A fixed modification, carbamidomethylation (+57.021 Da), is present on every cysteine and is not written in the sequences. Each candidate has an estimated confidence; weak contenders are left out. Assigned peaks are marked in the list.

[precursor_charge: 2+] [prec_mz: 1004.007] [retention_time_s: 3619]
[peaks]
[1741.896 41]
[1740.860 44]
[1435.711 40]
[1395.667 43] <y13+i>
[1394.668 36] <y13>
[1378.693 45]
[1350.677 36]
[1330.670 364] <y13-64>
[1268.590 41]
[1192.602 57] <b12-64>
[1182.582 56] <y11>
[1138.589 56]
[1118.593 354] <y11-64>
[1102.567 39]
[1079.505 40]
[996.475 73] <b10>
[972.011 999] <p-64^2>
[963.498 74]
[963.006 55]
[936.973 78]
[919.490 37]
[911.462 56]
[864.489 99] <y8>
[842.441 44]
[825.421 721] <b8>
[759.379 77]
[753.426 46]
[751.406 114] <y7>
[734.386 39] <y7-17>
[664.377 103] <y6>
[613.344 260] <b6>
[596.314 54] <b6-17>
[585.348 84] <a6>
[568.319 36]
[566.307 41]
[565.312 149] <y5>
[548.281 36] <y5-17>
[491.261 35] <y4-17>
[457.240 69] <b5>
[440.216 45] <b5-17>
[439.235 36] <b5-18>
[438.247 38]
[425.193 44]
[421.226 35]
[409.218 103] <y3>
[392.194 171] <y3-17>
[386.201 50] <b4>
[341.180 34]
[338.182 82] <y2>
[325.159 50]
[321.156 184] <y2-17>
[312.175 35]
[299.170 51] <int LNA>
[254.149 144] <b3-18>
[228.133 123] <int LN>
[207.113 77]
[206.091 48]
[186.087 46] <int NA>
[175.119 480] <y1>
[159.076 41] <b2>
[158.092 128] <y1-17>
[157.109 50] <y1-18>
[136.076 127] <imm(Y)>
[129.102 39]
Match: GTLNARPDNGM[Oxidation]LSVGVAYR, probability 0.99
Calculated monoisotopic mass: 2006.0004 Da
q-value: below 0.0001
From protein: Outer membrane protein A (ompA, B4EVD6)

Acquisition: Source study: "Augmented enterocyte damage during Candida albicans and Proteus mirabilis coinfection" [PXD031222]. The study covers Candida albicans and Proteus mirabilis HI4320. The sample: strain: HI4320; medium: KBM cell culture medium; treatment: none (unconditioned medium); time: 5 h. The protease used was trypsin. The experiment used Q Exactive HF as its mass spectrometer.